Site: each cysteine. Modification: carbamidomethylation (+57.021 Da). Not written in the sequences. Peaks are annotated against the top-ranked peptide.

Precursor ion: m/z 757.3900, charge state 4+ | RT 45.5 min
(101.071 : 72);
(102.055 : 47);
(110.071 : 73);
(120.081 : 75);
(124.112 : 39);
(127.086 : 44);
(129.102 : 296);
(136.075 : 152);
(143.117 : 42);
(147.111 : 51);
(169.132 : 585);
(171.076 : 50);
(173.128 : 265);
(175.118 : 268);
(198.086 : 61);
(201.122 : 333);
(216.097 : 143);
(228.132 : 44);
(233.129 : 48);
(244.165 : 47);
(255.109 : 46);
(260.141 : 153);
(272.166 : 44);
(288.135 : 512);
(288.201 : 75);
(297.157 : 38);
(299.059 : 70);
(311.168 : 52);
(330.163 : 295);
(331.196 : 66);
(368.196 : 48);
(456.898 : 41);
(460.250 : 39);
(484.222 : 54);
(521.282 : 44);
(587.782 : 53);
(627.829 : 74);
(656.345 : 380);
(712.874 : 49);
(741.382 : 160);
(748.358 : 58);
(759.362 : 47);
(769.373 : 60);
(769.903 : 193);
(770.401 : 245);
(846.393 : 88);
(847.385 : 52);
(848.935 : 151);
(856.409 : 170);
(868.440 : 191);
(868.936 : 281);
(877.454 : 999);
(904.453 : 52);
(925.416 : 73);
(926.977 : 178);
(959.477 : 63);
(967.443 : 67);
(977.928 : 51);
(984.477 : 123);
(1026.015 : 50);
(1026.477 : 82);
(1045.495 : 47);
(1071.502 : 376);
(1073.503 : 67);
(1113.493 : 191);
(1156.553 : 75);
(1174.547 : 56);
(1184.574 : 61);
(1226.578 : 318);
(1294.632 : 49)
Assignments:
* 175.118 = y1
* 272.166 = y2
* 521.282 = y11^2
* 627.829 = y14^2
* 656.345 = y15^2
* 712.874 = y16^2
* 741.382 = y17^2
* 769.903 = y18^2
* 848.935 = y20^2
* 877.454 = y21^2
* 926.977 = y22^2
* 759.362 = b7
* 846.393 = b8
* 959.477 = b9
* 1073.503 = b10
* 1174.547 = b11
* 587.782 = b11^2
* 1294.632 = y15-NH3
* 868.440 = y21-H2O^2
* 868.936 = y21-NH3^2
* 1026.015 = y24-NH3^2
* 1156.553 = b11-H2O
* 984.477 = b22-H2O^2
* 198.086 = int(GGT-H2O)
* 216.097 = int(GGT)
* 228.132 = int(GGI)
* 101.071 = imm Q
* 102.055 = imm E
* 770.401 = y18^2 iso1
Peptide candidates:
#1 KSNEQATSLNTVGGTGGIGGVGGTGGVGNRAPR	90%
Mods: none; Molecular formula: C122H208N44O46; Monoisotopic mass: 3025.5289 Da; Explained intensity: 45%; Bonds covered: 15 of 32; Protein match: Multimerin-1 (MMRN1, Q13201); Species: Homo sapiens; Neutral mass: 3025.531 Da

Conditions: The biological source of the sample is Homo sapiens. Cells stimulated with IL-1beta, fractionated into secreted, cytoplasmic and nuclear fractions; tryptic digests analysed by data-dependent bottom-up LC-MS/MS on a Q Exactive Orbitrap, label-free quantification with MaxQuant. Experimental condition: strain: HUVEC (primary human umbilical vein endothelial cells); material: endothelial cells; treatment: interleukin 1-beta; extract: nuclear protein fraction; method: label-free DDA, Q Exactive. Proteins were subjected to digestion with trypsin. Fragmented using HCD.